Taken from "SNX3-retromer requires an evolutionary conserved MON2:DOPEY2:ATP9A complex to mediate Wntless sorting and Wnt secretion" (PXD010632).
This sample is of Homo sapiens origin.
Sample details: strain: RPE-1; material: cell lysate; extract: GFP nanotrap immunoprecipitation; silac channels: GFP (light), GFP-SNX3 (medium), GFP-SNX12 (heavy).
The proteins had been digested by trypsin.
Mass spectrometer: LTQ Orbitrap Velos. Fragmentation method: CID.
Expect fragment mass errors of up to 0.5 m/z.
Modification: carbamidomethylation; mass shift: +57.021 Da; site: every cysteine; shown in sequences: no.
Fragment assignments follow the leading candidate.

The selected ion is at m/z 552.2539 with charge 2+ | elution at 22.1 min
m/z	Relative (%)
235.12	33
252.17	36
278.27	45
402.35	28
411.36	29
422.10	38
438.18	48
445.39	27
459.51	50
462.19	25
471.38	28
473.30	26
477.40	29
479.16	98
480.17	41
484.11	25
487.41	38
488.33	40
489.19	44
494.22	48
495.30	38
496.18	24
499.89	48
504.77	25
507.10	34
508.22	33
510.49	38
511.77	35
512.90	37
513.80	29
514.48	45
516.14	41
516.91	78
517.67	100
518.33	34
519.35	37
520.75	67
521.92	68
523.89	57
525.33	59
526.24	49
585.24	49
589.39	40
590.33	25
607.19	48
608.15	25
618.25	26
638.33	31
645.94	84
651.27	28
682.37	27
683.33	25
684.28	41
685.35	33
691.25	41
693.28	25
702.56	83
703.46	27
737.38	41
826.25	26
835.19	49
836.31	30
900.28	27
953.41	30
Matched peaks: 422.10 (y4), 585.24 (y5 +Y), 684.28 (y6 +V), 682.37 (b6), 953.41 (b9 +AAE)
Peptide call: CGDSVYAAEK[Label:2H(4)] (uncertain)